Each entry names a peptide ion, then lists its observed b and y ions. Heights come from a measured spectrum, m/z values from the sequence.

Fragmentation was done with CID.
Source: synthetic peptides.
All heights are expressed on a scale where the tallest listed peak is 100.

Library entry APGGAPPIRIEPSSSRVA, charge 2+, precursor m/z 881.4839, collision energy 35
283.140 3 b4
345.224 1 y3
354.177 5 b5
409.238 1 b9^2
432.257 1 y4
451.230 1 b6
473.254 3 y9^2
519.289 3 y5
530.301 1 b11^2
548.283 1 b7
551.304 1 y10^2
606.321 1 y6
622.343 1 b13^2
656.373 2 y12^2
661.367 4 b8
665.859 1 b14^2
703.373 100 y7
704.899 38 y13^2
709.375 1 b15^2
740.418 6 y14^2
768.928 14 y15^2
787.426 47 b16^2
797.439 62 y16^2
817.468 8 b9
832.416 9 y8
836.960 32 b17^2
845.965 50 y17^2
930.552 4 b10
945.500 12 y9
1059.595 99 b11
1101.601 1 y10
1156.647 2 b12
1214.685 1 y11
1243.679 2 b13
1311.738 1 y12
1330.711 2 b14
1408.791 1 y13
1417.743 2 b15
1479.828 1 y14
1536.849 1 y15
1593.871 1 y16

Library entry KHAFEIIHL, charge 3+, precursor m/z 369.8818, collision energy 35
132.102 18 y1
135.084 1 y2^2
169.103 5 b3^2
242.637 27 b4^2
248.168 20 y4^2
266.161 6 b2
269.161 53 y2
307.158 27 b5^2
312.689 8 y5^2
337.198 14 b3
363.700 36 b6^2
382.245 77 y3
386.224 14 y6^2
420.242 6 b7^2
421.742 1 y7^2
484.267 8 b4
488.772 62 b8^2
490.272 5 y8^2
495.329 100 y4
613.309 7 b5
624.372 43 y5
726.393 2 b6
771.440 1 y6
839.477 2 b7
842.477 1 y7

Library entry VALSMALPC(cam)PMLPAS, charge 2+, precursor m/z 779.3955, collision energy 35
274.140 14 y3
284.197 1 b3
371.229 4 b4
387.224 4 y4
502.269 5 b5
518.264 1 y5
573.307 19 b6
615.317 7 y6
686.391 78 b7
783.443 1 b8
872.400 100 y8
943.474 12 b9
985.485 23 y9
1040.527 1 b10
1056.522 11 y10
1171.567 16 b11
1187.562 4 y11
1274.594 3 y12
1284.651 95 b12
1387.678 1 y13
1458.715 1 y14

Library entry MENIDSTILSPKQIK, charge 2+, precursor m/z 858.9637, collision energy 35
260.197 3 y2
261.090 5 b2
375.133 17 b3
388.255 9 y3
407.263 5 y7^2
488.217 9 b4
514.329 1 y9^2
516.350 7 y4
557.845 6 y10^2
603.244 21 b5
613.403 70 y5
615.359 8 y11^2
665.340 1 b12^2
671.901 12 y12^2
690.276 5 b6
700.435 100 y6
728.922 45 y13^2
729.369 45 b13^2
785.911 7 b14^2
791.324 10 b7
793.443 11 y14^2
813.519 93 y7
904.408 15 b8
926.603 33 y8
1017.492 16 b9
1027.651 29 y9
1104.524 11 b10
1114.683 57 y10
1201.577 1 b11
1229.710 67 y11
1329.672 3 b12
1342.794 9 y12
1456.837 5 y13
1457.730 11 b13
1570.815 19 b14
1585.880 1 y14

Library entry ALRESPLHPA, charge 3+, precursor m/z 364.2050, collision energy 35
171.118 1 b3^2
185.128 11 b2
187.108 15 y2
235.640 3 b4^2
267.655 100 y5^2
279.156 58 b5^2
311.171 7 y6^2
324.167 5 y3
327.682 20 b6^2
341.230 6 b3
375.693 1 y7^2
384.224 3 b7^2
437.251 18 y4
452.754 18 b8^2
453.743 69 y8^2
470.272 5 b4
501.280 5 b9^2
510.285 27 y9^2
534.303 86 y5
557.304 40 b5
621.336 2 y6
654.357 1 b6
750.378 1 y7
767.441 1 b7

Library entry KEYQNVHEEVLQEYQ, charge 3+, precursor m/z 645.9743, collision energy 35
258.145 1 b2
275.137 1 b4^2
310.140 5 y2
332.158 1 b5^2
421.208 2 b3
439.182 1 y3
450.222 1 b7^2
514.743 1 b8^2
549.267 1 b4
567.241 2 y4
579.265 1 b9^2
628.799 4 b10^2
637.307 1 y10^2
663.310 1 b5
680.325 1 y5
685.341 6 b11^2
694.328 1 y11^2
749.370 15 b12^2
758.357 1 y12^2
762.378 1 b6
779.393 1 y6
813.892 42 b13^2
839.889 1 y13^2
895.423 100 b14^2
899.437 1 b7
904.410 1 y14^2
1028.480 1 b8
1037.479 1 y8
1157.522 1 b9
1174.537 1 y9
1256.591 1 b10
1369.675 1 b11

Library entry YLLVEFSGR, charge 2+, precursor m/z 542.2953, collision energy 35
175.119 1 y1
232.140 4 y2
277.155 47 b2
298.145 1 y5^2
319.172 7 y3
347.680 1 y6^2
390.239 29 b3
404.222 9 y7^2
466.241 25 y4
489.307 23 b4
595.283 65 y5
618.350 12 b5
694.352 59 y6
765.418 5 b6
807.436 100 y7
852.450 4 b7
909.472 1 b8
920.520 2 y8

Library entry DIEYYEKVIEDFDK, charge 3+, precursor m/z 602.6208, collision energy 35
205.108 1 y3^2
229.118 9 b2
262.140 1 y2
327.142 1 y5^2
358.161 5 b3
383.685 5 y6^2
409.208 2 y3
433.219 1 y7^2
471.216 6 b7^2
497.266 2 y8^2
520.750 6 b8^2
521.224 5 b4
524.235 4 y4
561.787 4 y9^2
577.292 6 b9^2
641.814 1 b10^2
643.319 9 y10^2
653.278 16 y5
684.288 2 b5
699.327 1 b11^2
724.851 40 y11^2
766.362 11 y6
772.861 1 b12^2
789.372 100 y12^2
813.330 2 b6
830.375 2 b13^2
865.430 2 y7
941.425 5 b7
993.525 1 y8
1040.494 8 b8
1122.568 1 y9
1153.578 1 b9
1282.620 1 b10
1285.631 1 y10
1397.647 1 b11